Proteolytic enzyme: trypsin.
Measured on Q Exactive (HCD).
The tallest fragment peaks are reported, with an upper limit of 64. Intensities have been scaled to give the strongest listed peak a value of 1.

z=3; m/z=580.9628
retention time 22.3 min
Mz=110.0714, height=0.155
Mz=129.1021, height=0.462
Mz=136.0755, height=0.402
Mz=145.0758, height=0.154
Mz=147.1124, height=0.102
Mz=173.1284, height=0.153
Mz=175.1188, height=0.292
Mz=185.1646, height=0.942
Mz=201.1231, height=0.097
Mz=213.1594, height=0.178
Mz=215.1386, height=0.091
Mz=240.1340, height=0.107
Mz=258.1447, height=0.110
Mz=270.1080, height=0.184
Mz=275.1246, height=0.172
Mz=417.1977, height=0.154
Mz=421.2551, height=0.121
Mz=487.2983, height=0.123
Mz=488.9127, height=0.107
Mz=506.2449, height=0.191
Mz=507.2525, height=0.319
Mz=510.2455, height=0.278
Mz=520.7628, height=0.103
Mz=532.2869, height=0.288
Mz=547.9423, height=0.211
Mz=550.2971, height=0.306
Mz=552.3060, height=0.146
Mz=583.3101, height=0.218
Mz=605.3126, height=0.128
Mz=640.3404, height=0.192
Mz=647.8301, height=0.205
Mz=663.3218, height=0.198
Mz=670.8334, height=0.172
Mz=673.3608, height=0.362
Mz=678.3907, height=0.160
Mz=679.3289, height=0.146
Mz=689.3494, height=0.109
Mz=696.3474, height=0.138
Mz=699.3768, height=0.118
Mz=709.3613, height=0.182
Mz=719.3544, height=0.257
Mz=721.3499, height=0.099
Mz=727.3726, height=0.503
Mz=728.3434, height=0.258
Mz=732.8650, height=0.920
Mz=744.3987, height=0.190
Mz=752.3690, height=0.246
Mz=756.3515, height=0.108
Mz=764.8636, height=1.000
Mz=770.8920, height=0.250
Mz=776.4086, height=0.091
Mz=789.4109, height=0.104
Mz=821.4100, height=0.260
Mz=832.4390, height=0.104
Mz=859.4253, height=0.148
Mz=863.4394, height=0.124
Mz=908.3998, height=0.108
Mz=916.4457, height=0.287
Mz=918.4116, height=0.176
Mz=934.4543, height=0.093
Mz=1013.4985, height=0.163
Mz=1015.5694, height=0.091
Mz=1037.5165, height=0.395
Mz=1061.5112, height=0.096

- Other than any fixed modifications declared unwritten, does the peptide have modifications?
  Yes. Modification entry: oxidation on M4.

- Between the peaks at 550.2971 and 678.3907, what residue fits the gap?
  A gap of 128.0936 fits lysine (K), residue mass 128.0950.

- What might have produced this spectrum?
  * VISM(ox)EKGGNMKEVFR (high)

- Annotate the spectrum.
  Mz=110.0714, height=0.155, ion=unassigned
Mz=129.1021, height=0.462, ion=unassigned
Mz=136.0755, height=0.402, ion=unassigned
Mz=145.0758, height=0.154, ion=unassigned
Mz=147.1124, height=0.102, ion=unassigned
Mz=173.1284, height=0.153, ion=unassigned
Mz=175.1188, height=0.292, ion=y1
Mz=185.1646, height=0.942, ion=a2
Mz=201.1231, height=0.097, ion=unassigned
Mz=213.1594, height=0.178, ion=b2
Mz=215.1386, height=0.091, ion=unassigned
Mz=240.1340, height=0.107, ion=unassigned
Mz=258.1447, height=0.110, ion=unassigned
Mz=270.1080, height=0.184, ion=unassigned
Mz=275.1246, height=0.172, ion=unassigned
Mz=417.1977, height=0.154, ion=unassigned
Mz=421.2551, height=0.121, ion=y3
Mz=487.2983, height=0.123, ion=unassigned
Mz=488.9127, height=0.107, ion=unassigned
Mz=506.2449, height=0.191, ion=unassigned
Mz=507.2525, height=0.319, ion=unassigned
Mz=510.2455, height=0.278, ion=y13^3
Mz=520.7628, height=0.103, ion=unassigned
Mz=532.2869, height=0.288, ion=y4-18
Mz=547.9423, height=0.211, ion=y14^3
Mz=550.2971, height=0.306, ion=y4
Mz=552.3060, height=0.146, ion=unassigned
Mz=583.3101, height=0.218, ion=y10^2
Mz=605.3126, height=0.128, ion=unassigned
Mz=640.3404, height=0.192, ion=unassigned
Mz=647.8301, height=0.205, ion=y11^2
Mz=663.3218, height=0.198, ion=unassigned
Mz=670.8334, height=0.172, ion=unassigned
Mz=673.3608, height=0.362, ion=unassigned
Mz=678.3907, height=0.160, ion=y5
Mz=679.3289, height=0.146, ion=unassigned
Mz=689.3494, height=0.109, ion=y12-64^2
Mz=696.3474, height=0.138, ion=unassigned
Mz=699.3768, height=0.118, ion=unassigned
Mz=709.3613, height=0.182, ion=unassigned
Mz=719.3544, height=0.257, ion=unassigned
Mz=721.3499, height=0.099, ion=y12^2
Mz=727.3726, height=0.503, ion=unassigned
Mz=728.3434, height=0.258, ion=unassigned
Mz=732.8650, height=0.920, ion=y13-64^2
Mz=744.3987, height=0.190, ion=unassigned
Mz=752.3690, height=0.246, ion=unassigned
Mz=756.3515, height=0.108, ion=y13-17^2
Mz=764.8636, height=1.000, ion=y13^2
Mz=770.8920, height=0.250, ion=unassigned
Mz=776.4086, height=0.091, ion=unassigned
Mz=789.4109, height=0.104, ion=y14-64^2
Mz=821.4100, height=0.260, ion=y14^2
Mz=832.4390, height=0.104, ion=unassigned
Mz=859.4253, height=0.148, ion=unassigned
Mz=863.4394, height=0.124, ion=unassigned
Mz=908.3998, height=0.108, ion=unassigned
Mz=916.4457, height=0.287, ion=unassigned
Mz=918.4116, height=0.176, ion=unassigned
Mz=934.4543, height=0.093, ion=unassigned
Mz=1013.4985, height=0.163, ion=unassigned
Mz=1015.5694, height=0.091, ion=unassigned
Mz=1037.5165, height=0.395, ion=y9
Mz=1061.5112, height=0.096, ion=unassigned